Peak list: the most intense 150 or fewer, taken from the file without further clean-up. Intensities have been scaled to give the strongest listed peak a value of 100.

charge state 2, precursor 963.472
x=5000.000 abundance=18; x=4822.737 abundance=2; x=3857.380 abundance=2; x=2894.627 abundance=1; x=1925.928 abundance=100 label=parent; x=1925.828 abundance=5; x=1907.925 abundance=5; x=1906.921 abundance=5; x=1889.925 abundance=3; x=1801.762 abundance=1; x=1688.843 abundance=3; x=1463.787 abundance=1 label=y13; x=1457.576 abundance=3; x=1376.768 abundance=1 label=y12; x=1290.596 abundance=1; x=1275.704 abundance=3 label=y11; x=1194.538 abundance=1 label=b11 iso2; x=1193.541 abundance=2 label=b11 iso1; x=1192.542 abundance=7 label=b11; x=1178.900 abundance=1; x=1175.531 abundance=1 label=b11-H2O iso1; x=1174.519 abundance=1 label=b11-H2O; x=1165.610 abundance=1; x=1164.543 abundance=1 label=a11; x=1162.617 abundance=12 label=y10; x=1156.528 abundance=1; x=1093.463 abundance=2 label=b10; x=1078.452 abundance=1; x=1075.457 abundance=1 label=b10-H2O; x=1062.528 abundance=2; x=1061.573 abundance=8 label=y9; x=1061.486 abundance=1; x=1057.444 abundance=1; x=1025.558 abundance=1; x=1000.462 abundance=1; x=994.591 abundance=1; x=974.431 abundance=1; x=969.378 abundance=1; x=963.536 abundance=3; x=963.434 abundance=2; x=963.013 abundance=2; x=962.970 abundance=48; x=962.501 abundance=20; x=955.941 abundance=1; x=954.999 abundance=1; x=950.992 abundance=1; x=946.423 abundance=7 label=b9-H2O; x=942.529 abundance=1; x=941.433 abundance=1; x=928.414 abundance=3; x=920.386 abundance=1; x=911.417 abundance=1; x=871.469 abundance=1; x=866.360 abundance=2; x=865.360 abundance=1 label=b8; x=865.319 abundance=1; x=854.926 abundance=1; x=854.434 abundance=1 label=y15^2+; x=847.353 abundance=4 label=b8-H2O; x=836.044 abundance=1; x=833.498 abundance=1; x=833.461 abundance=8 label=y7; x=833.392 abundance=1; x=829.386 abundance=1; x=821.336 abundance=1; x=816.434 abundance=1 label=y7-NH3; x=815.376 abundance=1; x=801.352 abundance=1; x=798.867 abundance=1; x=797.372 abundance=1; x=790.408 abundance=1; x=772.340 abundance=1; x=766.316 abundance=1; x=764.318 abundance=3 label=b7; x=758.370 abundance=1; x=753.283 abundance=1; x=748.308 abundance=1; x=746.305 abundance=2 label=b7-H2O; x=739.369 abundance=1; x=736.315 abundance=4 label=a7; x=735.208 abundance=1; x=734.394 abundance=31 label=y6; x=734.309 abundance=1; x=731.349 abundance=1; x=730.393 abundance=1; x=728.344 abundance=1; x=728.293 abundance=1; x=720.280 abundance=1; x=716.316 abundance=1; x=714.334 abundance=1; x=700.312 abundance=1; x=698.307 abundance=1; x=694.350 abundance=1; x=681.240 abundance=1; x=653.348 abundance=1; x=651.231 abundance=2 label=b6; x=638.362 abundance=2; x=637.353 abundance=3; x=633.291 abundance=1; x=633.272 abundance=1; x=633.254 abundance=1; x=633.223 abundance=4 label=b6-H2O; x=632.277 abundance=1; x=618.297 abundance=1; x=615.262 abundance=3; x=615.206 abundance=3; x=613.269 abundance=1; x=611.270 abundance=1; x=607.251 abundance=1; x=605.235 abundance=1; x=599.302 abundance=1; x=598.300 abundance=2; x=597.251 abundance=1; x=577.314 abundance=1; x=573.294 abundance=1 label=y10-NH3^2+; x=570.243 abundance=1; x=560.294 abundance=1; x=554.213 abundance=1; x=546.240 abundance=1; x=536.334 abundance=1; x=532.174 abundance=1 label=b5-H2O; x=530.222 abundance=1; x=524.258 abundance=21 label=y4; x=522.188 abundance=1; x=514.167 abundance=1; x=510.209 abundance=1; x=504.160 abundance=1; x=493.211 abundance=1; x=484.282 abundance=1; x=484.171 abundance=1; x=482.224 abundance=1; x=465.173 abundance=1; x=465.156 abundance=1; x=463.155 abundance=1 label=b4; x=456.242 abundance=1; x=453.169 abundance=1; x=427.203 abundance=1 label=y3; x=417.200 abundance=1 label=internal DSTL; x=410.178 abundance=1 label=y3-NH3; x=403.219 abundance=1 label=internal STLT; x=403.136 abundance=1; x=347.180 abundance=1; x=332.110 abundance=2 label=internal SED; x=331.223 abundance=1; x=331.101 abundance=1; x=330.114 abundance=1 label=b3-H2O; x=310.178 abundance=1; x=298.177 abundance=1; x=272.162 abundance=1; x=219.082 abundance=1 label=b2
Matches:
* MSEDSTLTVEVPIPHDR (0.99)
Theoretical neutral mass: 1924.9200 Da
Bond coverage: 10 of 16
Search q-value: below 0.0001

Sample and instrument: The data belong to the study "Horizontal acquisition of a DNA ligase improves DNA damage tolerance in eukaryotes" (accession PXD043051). The sample material stems from Adineta vaga. Sample conditions: material: whole animal soluble protein extract. For digestion, trypsin was used. The spectra were recorded on timsTOF Pro.